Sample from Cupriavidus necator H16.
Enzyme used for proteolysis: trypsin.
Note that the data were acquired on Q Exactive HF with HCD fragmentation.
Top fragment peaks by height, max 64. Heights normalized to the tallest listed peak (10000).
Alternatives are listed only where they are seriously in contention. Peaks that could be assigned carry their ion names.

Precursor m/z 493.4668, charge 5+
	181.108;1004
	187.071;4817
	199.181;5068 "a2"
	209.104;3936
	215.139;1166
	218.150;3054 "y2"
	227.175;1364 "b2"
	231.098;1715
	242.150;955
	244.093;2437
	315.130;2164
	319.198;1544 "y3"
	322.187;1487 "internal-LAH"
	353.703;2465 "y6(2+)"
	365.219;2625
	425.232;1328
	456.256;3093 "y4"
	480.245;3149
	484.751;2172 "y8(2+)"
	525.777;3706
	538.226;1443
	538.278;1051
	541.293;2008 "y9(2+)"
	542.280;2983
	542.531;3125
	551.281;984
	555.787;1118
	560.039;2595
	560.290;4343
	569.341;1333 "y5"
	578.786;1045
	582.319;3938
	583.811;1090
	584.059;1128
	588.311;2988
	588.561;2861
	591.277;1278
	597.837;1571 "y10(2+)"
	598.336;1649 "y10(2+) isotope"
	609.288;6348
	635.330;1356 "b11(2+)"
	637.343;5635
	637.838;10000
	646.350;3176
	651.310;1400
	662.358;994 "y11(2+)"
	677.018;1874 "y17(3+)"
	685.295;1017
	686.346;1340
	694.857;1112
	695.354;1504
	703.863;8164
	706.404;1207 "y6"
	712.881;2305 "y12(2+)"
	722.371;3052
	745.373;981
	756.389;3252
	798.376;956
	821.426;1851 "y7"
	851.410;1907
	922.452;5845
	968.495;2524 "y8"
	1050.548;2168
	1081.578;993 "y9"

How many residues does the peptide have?
Its length is 21 residues.

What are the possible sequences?
LLAHAEEFKTEIIFDHIHTAK (confidence 0.99)

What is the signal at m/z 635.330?
The annotation at m/z 635.330 is b11(2+), which stands for the first 11 residues (LLAHAEEFKTE), charge 2+.

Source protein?
Thioredoxin reductase (H16_A0753, Q0KDM0), residues 76 to 96 (other genes whose proteins hold it: 1).

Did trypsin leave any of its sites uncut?
Uncut after K9; total 1.